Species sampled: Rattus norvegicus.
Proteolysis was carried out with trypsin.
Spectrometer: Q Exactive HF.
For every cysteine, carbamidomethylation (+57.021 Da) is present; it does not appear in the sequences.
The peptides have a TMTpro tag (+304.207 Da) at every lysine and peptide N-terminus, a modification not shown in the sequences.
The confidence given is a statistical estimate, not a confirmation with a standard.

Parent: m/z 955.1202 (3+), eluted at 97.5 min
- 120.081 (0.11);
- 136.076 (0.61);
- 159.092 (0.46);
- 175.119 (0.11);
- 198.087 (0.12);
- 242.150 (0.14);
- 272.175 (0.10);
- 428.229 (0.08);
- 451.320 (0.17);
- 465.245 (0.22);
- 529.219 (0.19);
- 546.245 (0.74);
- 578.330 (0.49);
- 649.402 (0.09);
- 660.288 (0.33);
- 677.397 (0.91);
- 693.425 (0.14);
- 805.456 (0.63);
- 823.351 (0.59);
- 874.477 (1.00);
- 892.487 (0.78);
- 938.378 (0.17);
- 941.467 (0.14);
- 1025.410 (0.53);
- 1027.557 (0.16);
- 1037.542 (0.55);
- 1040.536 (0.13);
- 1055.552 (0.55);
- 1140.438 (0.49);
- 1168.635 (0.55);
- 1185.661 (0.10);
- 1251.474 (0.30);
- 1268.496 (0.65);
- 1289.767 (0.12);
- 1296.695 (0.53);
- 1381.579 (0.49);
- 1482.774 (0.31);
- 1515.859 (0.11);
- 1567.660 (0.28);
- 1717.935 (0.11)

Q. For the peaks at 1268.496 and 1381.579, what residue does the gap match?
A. Observed difference: 113.083. Matching residue: leucine or isoleucine (L/I). Residue mass: 113.084.

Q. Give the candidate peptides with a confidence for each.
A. CIVQSYLQWLQDSDYNPNCR
How sure: 0.99

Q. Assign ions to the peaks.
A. 874.477 -> b5-H2O, 677.397 -> b3, 892.487 -> b5, 546.245 -> y4, 1268.496 -> y10, 805.456 -> b4, 136.076 -> immonium Y, 823.351 -> y6, 1055.552 -> b6, 1168.635 -> b7, 1037.542 -> b6-H2O, 1025.410 -> y8, 1296.695 -> b8, 1381.579 -> y11, 578.330 -> b2, 1140.438 -> y9, 159.092 -> immonium W, 660.288 -> y5, 1482.774 -> b9, 1251.474 -> y10-NH3, 1567.660 -> y12, 465.245 -> b1, 529.219 -> y4-NH3, 938.378 -> y7, 1027.557 -> a6, 242.150 -> int LQ, 175.119 -> y1, 649.402 -> a3, 428.229 -> int LQW